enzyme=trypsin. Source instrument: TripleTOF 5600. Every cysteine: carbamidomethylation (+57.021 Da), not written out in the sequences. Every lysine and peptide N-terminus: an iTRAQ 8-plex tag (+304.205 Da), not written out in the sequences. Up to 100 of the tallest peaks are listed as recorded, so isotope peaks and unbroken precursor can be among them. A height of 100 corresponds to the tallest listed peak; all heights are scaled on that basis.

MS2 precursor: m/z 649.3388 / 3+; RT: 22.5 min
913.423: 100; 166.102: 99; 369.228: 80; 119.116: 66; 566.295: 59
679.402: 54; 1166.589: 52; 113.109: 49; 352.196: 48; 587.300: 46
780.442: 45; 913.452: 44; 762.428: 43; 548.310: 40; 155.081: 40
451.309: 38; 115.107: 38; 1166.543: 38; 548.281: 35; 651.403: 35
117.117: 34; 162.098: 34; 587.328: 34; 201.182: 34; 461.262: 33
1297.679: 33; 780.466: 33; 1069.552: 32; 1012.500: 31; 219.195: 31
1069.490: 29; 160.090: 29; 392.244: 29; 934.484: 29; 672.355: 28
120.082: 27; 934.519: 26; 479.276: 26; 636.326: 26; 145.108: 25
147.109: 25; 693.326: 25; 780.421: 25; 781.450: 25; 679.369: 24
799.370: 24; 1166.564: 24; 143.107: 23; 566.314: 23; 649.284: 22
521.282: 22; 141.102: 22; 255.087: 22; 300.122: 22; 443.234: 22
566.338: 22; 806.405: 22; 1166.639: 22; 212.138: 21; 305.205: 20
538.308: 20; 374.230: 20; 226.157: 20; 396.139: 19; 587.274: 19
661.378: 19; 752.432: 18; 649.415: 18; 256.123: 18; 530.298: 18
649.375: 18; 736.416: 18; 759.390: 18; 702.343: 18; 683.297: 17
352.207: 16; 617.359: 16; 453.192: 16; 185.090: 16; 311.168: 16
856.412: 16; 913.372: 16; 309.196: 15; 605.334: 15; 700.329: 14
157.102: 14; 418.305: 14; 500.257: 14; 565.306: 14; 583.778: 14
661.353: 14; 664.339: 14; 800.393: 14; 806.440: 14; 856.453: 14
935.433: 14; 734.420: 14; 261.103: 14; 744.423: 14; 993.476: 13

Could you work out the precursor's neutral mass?
Neutral mass: 1944.995 Da; formula: (m/z − 1.00728) × 3.

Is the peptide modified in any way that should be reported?
No, there is none to report.

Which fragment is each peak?
913.423  y9
369.228  y3
119.116  tag reporter
679.402  b4
113.109  tag reporter
352.196  y3-NH3
587.300  y5
780.442  b5
762.428  b5-H2O
548.310  b3-H2O
115.107  tag reporter
651.403  a4
117.117  tag reporter
461.262  b2-H2O
1012.500  y10
1069.490  y11
392.244  b1
934.519  b7
479.276  b2
781.450  b5 M+1
799.370  y7
1166.564  y12
566.314  b3
300.122  int. PDS
538.308  a3
661.378  b4-H2O
856.412  y8
500.257  y4
583.778  y12^2

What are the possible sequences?
#1 SSSLTPGVGGPDSMPPR - very high, 99%

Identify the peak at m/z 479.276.
m/z: 479.276 | Ion: b2 | Description: the first 2 residues (SS), charge 1+

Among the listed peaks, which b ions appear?
b1, b2, b3, b4, b5 and b7.